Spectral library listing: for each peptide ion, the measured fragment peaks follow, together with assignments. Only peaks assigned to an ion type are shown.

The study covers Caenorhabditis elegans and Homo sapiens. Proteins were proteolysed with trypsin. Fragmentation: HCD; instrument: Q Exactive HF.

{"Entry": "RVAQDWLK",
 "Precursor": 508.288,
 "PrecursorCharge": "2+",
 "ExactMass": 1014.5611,
 "mz": [869.457,841.467,756.378,570.298,553.268,455.271,446.275,260.196,159.091,147.113,130.086,129.102,101.071,88.039,86.096,84.081,84.044,72.081],
 "intensity": [8,10,22,62,4,4,8,11,39,58,43,49,4,5,100,60,9,29],
 "assignment": ["b7","a7","b6","b5","b5-NH3","b4","y3","y2","immonium W","y1","y1-NH3","y1-H2O","immonium Q","immonium D","immonium L/I","immonium K-NH3","immonium Q-NH3","immonium V"]}
How sure: 95%